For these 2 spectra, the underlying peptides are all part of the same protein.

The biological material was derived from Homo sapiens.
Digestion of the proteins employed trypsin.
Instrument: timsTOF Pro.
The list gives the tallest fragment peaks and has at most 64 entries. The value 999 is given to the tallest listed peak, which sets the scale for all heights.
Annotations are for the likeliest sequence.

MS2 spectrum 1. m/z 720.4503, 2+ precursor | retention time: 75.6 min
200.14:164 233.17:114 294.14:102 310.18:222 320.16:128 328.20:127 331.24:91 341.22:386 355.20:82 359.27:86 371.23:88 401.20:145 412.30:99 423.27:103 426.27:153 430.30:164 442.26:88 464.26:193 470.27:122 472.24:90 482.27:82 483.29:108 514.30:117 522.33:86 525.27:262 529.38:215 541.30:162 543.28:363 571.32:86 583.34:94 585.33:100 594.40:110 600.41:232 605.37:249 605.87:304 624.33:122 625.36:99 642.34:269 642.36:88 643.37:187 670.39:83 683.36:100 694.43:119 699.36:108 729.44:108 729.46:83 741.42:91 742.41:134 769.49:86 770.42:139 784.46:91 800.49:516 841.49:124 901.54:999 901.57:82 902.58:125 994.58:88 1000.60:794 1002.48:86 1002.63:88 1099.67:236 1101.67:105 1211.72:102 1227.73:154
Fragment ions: 341.22 = b3 | 359.27 = y3 | 371.23 = internal-VVTA | 401.20 = internal-VTAE | 423.27 = b4-NH3 | 426.27 = internal-VQVV | 430.30 = y4 | 442.26 = y9-H2O 2+ | 522.33 = b5-NH3 | 529.38 = y5 | 600.41 = y6 | 605.37 = y12-H2O 2+ | 605.87 = y12-H2O 2+ 13C | 729.46 = y7 | 800.49 = y8 | 901.54 = y9 | 1000.60 = y10 | 1099.67 = y11 | 1227.73 = y12
Best match: IVQVVTAEAVAVLK - secure

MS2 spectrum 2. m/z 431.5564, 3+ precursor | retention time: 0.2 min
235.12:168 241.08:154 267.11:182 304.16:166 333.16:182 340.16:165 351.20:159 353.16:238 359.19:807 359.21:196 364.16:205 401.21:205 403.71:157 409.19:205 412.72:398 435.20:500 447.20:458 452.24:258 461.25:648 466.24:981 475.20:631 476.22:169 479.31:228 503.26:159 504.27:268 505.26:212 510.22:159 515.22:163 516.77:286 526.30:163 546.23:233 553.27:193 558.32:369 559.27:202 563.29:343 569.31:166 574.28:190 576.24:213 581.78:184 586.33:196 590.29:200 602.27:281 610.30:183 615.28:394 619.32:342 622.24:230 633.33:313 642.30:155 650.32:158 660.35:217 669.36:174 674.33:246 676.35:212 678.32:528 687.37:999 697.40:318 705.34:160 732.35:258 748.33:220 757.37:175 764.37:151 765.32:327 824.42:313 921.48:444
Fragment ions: 359.19 = y3 | 364.16 = internal-EPH | 403.71 = y7-H2O 2+ | 412.72 = y7 2+ | 435.20 = internal-PHEA | 452.24 = y8-H2O 2+ | 461.25 = y8 2+ | 466.24 = internal-HEAK | 516.77 = y9-H2O 2+ | 558.32 = y5 | 563.29 = internal-PHEAK | 581.78 = y10-NH3 2+ | 590.29 = y10 2+ | 660.35 = internal-PHEAKP | 669.36 = y6-H2O | 687.37 = y6 | 824.42 = y7 | 921.48 = y8
Best match: IEEPHEAKPDK - secure

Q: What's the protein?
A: Microtubule-associated protein 2 (MAP2, P11137).